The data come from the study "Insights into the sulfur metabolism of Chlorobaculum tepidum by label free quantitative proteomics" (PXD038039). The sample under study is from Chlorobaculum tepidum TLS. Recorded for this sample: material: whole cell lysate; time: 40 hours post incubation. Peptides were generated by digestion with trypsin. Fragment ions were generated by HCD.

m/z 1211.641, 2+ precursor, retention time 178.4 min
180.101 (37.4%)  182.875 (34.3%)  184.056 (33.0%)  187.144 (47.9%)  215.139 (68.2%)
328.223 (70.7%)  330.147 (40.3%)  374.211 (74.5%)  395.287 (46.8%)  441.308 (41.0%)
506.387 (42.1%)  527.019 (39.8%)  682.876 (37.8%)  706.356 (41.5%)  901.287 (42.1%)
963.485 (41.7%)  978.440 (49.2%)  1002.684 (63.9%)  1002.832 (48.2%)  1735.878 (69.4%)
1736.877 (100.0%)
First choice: TLLIM(+15.99)VPSNTEDIAAEYATLLK
ID confidence: 0.60
Measured neutral mass: 2421.267 Da
Peak identities: 1736.88 = y16 M+1, 374.21 = internal LIM(+15.99), 328.22 = b3, 1735.88 = y16, 215.14 = b2, 187.14 = a2, 441.31 = b4